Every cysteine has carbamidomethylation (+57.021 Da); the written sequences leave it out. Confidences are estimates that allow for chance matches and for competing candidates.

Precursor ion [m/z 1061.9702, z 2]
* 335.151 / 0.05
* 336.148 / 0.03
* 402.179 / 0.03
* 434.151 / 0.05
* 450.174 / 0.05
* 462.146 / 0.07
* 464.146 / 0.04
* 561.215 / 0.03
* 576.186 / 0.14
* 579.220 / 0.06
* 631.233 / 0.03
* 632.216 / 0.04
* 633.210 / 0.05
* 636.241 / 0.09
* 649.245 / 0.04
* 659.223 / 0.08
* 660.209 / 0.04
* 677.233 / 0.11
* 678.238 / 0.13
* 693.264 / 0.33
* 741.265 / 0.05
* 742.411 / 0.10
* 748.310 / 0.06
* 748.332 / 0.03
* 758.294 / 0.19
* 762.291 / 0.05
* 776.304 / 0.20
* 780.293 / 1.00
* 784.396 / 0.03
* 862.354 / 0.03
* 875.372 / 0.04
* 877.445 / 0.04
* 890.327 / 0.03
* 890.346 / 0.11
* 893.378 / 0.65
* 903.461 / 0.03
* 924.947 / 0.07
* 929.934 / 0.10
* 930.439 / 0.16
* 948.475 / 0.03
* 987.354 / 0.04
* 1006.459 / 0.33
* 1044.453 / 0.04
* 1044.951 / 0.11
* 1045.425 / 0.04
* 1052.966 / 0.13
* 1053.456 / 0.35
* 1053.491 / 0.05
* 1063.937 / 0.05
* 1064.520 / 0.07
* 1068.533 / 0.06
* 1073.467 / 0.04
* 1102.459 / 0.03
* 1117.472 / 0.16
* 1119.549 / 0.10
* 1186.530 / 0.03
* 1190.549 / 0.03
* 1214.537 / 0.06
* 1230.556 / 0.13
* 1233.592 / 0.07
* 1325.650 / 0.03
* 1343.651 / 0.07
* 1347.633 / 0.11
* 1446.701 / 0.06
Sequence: CDWNTVNNLIISGGEDCR, 0.50 or CDWNTVNNLILSGGEDCR, 0.50
Neutral mass: 2121.926 Da
Interpreted peaks, assuming the first:
m/z 335.151: y2
m/z 402.179: int WNT
m/z 434.151: a3
m/z 450.174: y3
m/z 462.146: b3
m/z 561.215: y4-H2O
m/z 576.186: b4
m/z 579.220: y4
m/z 636.241: y5
m/z 659.223: b5-H2O
m/z 660.209: b5-NH3
m/z 677.233: b5
m/z 693.264: y6
m/z 748.310: a6
m/z 758.294: b6-H2O
m/z 762.291: y7-H2O
m/z 776.304: b6
m/z 780.293: y7
m/z 862.354: a7
m/z 875.372: y8-H2O
m/z 890.346: b7
m/z 893.378: y8
m/z 987.354: b8-NH3
m/z 1006.459: y9
m/z 1052.966: parent-H2O^2
m/z 1053.456: parent-NH3^2
m/z 1117.472: b9
m/z 1119.549: y10
m/z 1230.556: b10
m/z 1233.592: y11
m/z 1343.651: b11
m/z 1347.633: y12
m/z 1446.701: y13

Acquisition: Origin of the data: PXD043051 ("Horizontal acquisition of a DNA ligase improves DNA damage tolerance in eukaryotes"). The sample material stems from Adineta vaga. Experimental condition: material: whole animal soluble protein extract. Proteins were proteolysed with trypsin. Data were collected on timsTOF Pro.